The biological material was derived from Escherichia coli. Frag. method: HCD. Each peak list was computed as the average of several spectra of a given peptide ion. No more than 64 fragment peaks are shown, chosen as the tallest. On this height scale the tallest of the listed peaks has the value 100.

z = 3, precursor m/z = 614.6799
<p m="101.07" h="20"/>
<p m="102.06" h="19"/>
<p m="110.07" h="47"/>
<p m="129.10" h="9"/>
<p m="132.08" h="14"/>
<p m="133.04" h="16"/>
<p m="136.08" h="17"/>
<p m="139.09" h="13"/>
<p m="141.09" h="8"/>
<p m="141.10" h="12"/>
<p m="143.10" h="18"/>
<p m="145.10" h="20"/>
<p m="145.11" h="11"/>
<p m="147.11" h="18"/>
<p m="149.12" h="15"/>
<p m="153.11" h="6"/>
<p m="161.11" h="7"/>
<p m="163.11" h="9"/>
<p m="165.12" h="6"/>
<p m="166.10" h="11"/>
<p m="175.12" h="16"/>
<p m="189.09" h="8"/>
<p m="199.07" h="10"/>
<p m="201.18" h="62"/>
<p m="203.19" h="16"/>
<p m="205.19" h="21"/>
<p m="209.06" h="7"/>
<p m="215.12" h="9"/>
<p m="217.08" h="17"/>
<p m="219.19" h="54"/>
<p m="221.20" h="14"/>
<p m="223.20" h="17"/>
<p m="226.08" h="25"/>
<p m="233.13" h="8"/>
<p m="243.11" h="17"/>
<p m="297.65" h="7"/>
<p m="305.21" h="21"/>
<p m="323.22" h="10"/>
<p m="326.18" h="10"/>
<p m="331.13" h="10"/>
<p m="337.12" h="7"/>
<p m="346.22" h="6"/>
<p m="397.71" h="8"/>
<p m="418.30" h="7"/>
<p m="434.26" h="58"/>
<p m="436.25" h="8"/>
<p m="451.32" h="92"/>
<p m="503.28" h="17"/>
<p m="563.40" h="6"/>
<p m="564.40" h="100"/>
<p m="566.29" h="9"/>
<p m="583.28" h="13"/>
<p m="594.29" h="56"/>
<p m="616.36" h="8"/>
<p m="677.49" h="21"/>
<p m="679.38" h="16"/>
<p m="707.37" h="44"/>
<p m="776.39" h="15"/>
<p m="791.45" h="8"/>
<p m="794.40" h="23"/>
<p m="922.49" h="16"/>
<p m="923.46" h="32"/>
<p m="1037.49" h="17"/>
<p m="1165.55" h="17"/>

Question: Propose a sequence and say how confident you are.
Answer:
1. [iTRAQ8plex]-EC[Carbamidomethyl]ISENQILK[iTRAQ8plex] | high, 99%

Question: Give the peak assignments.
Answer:
imm(Q): 101.07
imm(E): 102.06
imm(C(cam)): 133.04
SE-CO internal: 189.09
SE-H2O internal: 199.07
SE internal: 217.08
NQ internal: 243.11
intact tag: 305.21
SEN internal: 331.13
b1: 434.26
y1: 451.32
y2: 564.40
a2: 566.29
b2: 594.29
y8-NH3++: 616.36
y3: 677.49
a3: 679.38
b3: 707.37
b4-H2O: 776.39
b4: 794.40
b6: 1037.49
b7: 1165.55